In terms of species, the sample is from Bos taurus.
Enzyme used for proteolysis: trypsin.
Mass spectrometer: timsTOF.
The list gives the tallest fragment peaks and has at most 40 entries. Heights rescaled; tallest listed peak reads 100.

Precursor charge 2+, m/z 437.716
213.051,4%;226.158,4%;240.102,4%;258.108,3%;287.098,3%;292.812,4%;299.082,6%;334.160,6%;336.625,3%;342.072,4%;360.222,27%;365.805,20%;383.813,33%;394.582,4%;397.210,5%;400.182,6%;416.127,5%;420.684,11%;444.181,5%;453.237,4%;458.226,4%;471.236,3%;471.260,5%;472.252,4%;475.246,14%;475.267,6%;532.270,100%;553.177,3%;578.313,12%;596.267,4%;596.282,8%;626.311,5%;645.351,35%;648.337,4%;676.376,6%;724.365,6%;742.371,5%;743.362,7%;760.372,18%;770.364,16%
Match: NDLGDGGVK - confident
Elemental formula: C35H59N11O15
Peak labels: y4 360.222; y5 475.246; y6 532.270; y7 645.351; y8 760.372; b4 400.182; y5-17 458.226; y8-18 742.371; y8-17 743.362; b2-17 213.051; internal-GDGG 287.098